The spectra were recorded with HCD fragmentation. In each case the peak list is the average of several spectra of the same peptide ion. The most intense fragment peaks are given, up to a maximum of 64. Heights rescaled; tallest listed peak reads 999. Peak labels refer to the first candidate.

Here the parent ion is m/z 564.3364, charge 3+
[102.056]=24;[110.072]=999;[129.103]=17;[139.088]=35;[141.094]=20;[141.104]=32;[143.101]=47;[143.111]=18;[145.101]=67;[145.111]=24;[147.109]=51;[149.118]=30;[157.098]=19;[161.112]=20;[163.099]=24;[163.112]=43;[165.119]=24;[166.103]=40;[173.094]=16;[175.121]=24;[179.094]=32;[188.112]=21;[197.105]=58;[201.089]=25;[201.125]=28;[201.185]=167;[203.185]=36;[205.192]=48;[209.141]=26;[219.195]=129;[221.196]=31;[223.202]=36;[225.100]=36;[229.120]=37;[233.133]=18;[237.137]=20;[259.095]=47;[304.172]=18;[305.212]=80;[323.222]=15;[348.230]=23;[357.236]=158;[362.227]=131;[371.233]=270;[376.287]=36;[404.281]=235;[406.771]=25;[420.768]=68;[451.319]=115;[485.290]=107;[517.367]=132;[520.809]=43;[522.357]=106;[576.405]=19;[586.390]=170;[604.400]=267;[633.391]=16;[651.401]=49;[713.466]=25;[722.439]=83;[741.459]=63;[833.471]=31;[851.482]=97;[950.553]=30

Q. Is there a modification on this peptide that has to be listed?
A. Yes, this peptide carries an iTRAQ 8-plex tag on the N-terminus and an iTRAQ 8-plex tag on K10.

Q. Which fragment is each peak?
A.
immonium H 110.072
b4 2+ 371.233
b3 604.400
b1 404.281
b3-H2O 586.390
b2 517.367
b4-H2O 2+ 362.227
y1 451.319
b6 2+ 485.290
y2 522.357
y5 851.482
y4 722.439
whole tag 305.212
b5 2+ 420.768
b4 741.459
internal SH-CO 197.105
y3 651.401
b7 2+ 520.809
internal VE 229.120
internal SH 225.100
a1 376.287
y5-H2O 833.471
y6 950.553
internal IS 201.125
internal HV-CO 209.141
internal EA 201.089
a4 713.466
immonium E 102.056
internal HV 237.137
a3 576.405
internal EA-CO 173.094
y3-H2O 633.391

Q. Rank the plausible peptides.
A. (itraq8)-VISHVEAEAK(itraq8) (99%)